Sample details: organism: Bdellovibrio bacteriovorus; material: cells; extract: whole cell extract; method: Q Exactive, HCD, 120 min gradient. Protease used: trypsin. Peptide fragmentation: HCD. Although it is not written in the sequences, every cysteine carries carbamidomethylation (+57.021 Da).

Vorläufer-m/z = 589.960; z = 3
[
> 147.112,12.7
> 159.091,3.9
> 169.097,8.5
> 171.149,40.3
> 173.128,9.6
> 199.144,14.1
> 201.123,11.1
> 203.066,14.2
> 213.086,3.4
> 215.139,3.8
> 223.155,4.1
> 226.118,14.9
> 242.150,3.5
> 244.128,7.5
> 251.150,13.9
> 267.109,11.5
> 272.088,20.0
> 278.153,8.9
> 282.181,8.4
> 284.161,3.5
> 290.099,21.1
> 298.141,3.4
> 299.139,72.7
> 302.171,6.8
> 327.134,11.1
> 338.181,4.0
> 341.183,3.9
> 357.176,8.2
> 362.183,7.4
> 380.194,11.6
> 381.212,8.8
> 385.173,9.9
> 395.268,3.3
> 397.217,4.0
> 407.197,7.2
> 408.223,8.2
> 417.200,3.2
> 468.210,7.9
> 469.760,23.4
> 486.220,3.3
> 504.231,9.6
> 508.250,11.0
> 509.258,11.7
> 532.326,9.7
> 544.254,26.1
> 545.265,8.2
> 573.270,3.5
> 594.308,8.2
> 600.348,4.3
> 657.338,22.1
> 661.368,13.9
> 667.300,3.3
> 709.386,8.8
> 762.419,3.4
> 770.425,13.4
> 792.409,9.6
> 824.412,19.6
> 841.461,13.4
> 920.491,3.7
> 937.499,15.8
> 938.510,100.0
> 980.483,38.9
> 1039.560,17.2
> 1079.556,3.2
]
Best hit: YYSDSLTPAILHEMK
Match confidence: 99%
Alternatives: none in contention
Modified residues: none | Chemical formula: C80H122N18O25S | Species: Bdellovibrio bacteriovorus | Measured neutral mass: 1766.858 Da | Residues whose order the peaks leave open: S3-L6
Explained peaks: 147.112 [y1+]; 169.097 [int PA]; 173.128 [int SL-CO]; 201.123 [int SL]; 203.066 [int SD]; 215.139 [int LT]; 223.155 [int LH-CO]; 251.150 [int LH]; 267.109 [int HE]; 272.088 [int SDS-H2O]; 278.153 [y2+]; 282.181 [int PAI]; 284.161 [int SLT-H2O]; 290.099 [int SDS]; 299.139 [a2+]; 302.171 [int SLT]; 327.134 [b2+]; 362.183 [int LHE-H2O]; 380.194 [int LHE]; 395.268 [int PAIL]; 407.197 [y3+]; 417.200 [int DSLT]; 469.760 [y8++]; 532.326 [int PAILH]; 544.254 [y4+]; 657.338 [y5+]; 661.368 [int PAILHE]; 770.425 [y6+]; 841.461 [y7+]; 938.510 [y8+]; 1039.560 [y9+]
Likely interfering peptide: VVGSIEWFNK [z=2] - 199.144 [b2+]; 408.223 [y3+]; 594.308 [y4+]; 980.483 [y8+]; 1079.556 [y9+]